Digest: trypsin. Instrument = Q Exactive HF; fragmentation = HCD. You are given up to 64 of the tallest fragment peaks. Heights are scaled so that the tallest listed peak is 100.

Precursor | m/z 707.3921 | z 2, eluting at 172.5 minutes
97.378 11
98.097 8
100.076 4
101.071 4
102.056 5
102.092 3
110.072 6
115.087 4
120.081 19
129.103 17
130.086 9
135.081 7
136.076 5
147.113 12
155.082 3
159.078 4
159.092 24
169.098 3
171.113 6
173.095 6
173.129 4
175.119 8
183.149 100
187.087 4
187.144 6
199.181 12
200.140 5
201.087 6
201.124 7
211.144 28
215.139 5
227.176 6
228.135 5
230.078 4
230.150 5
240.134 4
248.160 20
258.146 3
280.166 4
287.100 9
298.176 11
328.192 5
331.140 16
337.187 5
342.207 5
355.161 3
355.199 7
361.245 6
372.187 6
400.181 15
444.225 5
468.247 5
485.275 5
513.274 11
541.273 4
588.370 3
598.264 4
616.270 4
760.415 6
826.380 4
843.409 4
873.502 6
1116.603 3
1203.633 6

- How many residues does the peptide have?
  13 residues long.

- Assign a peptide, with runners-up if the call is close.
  {"PISGWLGDNLITK": 0.99}

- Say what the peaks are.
  147.113 y1
248.160 y2
361.245 y3
588.370 y5
760.415 y7
873.502 y8
1116.603 y10
1203.633 y11
211.144 b2
298.176 b3
355.199 b4
541.273 b5
129.103 y1-H2O
130.086 y1-NH3
230.150 y2-H2O
280.166 b3-H2O
337.187 b4-H2O
183.149 a2
171.113 internal LG
173.129 internal IS-CO
187.144 internal IT-CO
199.181 internal LI-CO
200.140 internal NL-CO
201.124 internal IS
215.139 internal IT
227.176 internal LI
228.135 internal NL
230.078 internal DN
240.134 internal ISG-H2O
258.146 internal ISG
287.100 internal GDN
331.140 internal SGW
400.181 internal LGDN
444.225 internal ISGW
159.092 W immonium

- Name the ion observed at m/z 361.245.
  At m/z 361.245 the ion is y3, which denotes the last 3 residues (ITK), charge 1+.

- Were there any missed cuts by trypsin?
  The peptide contains none.

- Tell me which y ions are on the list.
  y1, y2, y3, y5, y7, y8, y10 and y11.

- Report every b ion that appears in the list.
  b2, b3, b4 and b5.